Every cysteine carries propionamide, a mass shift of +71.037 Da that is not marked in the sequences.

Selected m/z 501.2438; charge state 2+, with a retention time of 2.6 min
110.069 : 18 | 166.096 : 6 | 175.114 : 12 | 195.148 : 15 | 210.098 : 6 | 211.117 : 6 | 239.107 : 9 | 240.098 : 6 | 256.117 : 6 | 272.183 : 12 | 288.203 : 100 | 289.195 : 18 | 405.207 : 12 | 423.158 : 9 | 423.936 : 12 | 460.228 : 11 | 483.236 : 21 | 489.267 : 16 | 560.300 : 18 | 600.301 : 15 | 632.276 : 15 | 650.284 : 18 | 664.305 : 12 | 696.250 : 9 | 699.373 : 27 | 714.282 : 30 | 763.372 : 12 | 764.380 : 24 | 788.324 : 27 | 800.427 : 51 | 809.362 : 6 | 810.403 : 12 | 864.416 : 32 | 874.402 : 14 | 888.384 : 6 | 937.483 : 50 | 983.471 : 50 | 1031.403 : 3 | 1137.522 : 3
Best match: HTVNM[Oxidation]DLR
Match probability: 98%
Mods: oxidation on M5
Molecular formula: C40H68N14O14S
Calculated monoisotopic mass: 1000.4760 Da
Error: -3.0 ppm
Bond coverage: 4 of 7
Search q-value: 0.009
Precursor neutral mass: 1000.473 Da
Identified fragments:
110.069 : 18 = immonium H | 166.096 : 6 = unassigned | 175.114 : 12 = unassigned | 195.148 : 15 = unassigned | 210.098 : 6 = unassigned | 211.117 : 6 = a2 | 239.107 : 9 = unassigned | 240.098 : 6 = unassigned | 256.117 : 6 = unassigned | 272.183 : 12 = unassigned | 288.203 : 100 = y2 | 289.195 : 18 = unassigned | 405.207 : 12 = unassigned | 423.158 : 9 = unassigned | 423.936 : 12 = unassigned | 460.228 : 11 = unassigned | 483.236 : 21 = unassigned | 489.267 : 16 = unassigned | 560.300 : 18 = unassigned | 600.301 : 15 = unassigned | 632.276 : 15 = unassigned | 650.284 : 18 = b6-CH4SO | 664.305 : 12 = y5 | 696.250 : 9 = unassigned | 699.373 : 27 = y6-CH4SO | 714.282 : 30 = b6 | 763.372 : 12 = y6 | 764.380 : 24 = unassigned | 788.324 : 27 = unassigned | 800.427 : 51 = y7-CH4SO | 809.362 : 6 = b7-H2O | 810.403 : 12 = unassigned | 864.416 : 32 = y7 | 874.402 : 14 = unassigned | 888.384 : 6 = unassigned | 937.483 : 50 = unassigned | 983.471 : 50 = unassigned | 1031.403 : 3 = unassigned | 1137.522 : 3 = unassigned

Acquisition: Biological source: Dicentrarchus labrax. Recorded for this sample: run type: pooled QC. Protease: trypsin. Spectra from TripleTOF 5600.